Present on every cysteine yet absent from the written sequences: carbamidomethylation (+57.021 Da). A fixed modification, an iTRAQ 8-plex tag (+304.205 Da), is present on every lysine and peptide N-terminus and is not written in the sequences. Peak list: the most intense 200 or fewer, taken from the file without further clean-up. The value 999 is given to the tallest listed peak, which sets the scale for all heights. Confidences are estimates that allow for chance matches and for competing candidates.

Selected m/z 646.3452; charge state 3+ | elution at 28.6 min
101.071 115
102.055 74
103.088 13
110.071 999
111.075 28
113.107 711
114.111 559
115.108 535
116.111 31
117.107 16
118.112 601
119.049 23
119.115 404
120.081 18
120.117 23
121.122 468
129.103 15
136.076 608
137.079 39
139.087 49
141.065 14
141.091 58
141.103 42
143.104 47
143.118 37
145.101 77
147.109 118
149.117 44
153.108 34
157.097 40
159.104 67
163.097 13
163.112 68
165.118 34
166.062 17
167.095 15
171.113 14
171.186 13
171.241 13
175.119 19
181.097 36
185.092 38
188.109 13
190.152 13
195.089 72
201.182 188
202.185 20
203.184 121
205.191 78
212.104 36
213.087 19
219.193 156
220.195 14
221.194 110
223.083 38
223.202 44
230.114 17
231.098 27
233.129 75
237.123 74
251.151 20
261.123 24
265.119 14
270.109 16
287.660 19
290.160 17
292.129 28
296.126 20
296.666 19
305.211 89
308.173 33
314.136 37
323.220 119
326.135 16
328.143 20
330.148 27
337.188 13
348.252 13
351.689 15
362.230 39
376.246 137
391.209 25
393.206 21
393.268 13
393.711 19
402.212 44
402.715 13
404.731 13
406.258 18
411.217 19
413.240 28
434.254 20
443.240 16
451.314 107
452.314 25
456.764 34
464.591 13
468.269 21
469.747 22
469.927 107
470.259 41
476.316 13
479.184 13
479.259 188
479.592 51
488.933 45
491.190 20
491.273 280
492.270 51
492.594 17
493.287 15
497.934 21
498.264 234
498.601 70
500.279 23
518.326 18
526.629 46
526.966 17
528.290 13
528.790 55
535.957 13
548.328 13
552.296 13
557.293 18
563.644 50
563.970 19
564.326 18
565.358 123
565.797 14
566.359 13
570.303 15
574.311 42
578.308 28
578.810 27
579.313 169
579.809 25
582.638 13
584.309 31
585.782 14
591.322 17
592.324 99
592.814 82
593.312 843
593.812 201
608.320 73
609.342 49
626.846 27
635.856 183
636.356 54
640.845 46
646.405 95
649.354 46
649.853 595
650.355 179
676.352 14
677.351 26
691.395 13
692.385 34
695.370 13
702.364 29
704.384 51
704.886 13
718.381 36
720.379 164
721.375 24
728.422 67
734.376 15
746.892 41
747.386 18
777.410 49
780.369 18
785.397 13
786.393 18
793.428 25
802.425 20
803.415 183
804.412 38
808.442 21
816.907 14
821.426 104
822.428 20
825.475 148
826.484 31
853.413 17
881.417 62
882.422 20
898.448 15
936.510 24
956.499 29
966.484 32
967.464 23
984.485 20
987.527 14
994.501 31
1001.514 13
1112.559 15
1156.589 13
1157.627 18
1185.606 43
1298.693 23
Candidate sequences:
1. ADTQTYQPYNK (99%)
Error: -0.7 ppm
Matched intensity: 41%
Cleavages seen: 10 of 10
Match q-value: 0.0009
Measured neutral mass: 1936.014 Da
Peak annotations:
immonium Q	101.071
tag reporter	113.107
tag reporter	114.111
tag reporter	115.108
tag reporter	116.111
tag reporter	117.107
tag reporter	118.112
tag reporter	119.115
tag reporter	120.117
tag reporter	121.122
immonium Y	136.076
immonium Y 13C	137.079
whole tag	305.211
a1	348.252
b1	376.246
y4-NH3++	404.731
y4++	413.240
y1	451.314
y1 13C	452.314
b2	491.273
y2-NH3	548.328
a3	564.326
y2	565.358
y2 13C	566.359
b3-H2O	574.311
b3	592.324
a4	692.385
b4-H2O	702.364
b4	720.379
y3	728.422
a5	793.428
b5-H2O	803.415
b5-H2O 13C	804.412
y4-NH3	808.442
b5	821.426
b5 13C	822.428
y4	825.475
y4 13C	826.484
y5-NH3	936.510
a6	956.499
b6-H2O	966.484
b6-NH3	967.464
b6	984.485
b7	1112.559

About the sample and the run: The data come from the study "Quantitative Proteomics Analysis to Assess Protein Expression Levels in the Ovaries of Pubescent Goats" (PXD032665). Material from Capra hircus was analysed. The sample: strain: Anhui white goat; material: ovary; itraq mix: prepubertal and pubertal ovaries. Protease used: trypsin. Spectra were acquired on Q Exactive HF.